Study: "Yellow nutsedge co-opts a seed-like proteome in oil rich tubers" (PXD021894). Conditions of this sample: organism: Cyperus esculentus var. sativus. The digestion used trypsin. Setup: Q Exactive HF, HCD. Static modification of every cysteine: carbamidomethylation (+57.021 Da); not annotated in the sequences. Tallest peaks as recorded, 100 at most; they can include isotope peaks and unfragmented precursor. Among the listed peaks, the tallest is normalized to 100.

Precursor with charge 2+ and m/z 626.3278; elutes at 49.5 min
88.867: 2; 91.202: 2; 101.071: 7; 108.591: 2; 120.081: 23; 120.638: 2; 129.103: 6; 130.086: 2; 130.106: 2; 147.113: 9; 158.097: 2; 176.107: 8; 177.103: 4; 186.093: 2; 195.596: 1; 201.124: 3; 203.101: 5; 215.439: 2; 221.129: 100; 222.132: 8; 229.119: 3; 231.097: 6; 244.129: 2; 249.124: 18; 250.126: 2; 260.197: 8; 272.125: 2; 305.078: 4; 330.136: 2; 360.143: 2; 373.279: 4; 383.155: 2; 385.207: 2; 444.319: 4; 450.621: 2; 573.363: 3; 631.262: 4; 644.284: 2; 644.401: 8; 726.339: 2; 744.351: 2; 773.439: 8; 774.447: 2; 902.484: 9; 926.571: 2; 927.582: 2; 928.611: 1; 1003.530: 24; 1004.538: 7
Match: TFTEEAEAILK
Match probability: 50%
Other candidates: TFTEEAEALLK, 50%
The I/L forms fit the peaks equally well.
Ion assignments for the first candidate:
- y1, 147.113
- y2, 260.197
- y3, 373.279
- y4, 444.319
- y5, 573.363
- y6, 644.401
- y7, 773.439
- y8, 902.484
- y9, 1003.530
- b2, 249.124
- y1-H2O, 129.103
- y1-NH3, 130.086
- a2, 221.129
- internal TE-CO, 203.101
- internal TE, 231.097
- internal AEA, 272.125
- internal TEE, 360.143
- internal AEAI, 385.207
- Imm-F, 120.081
- y1-H2O 13C, 130.106
- a2 13C, 222.132
- b2 13C, 250.126
- y7 13C, 774.447
- y9 13C, 1004.538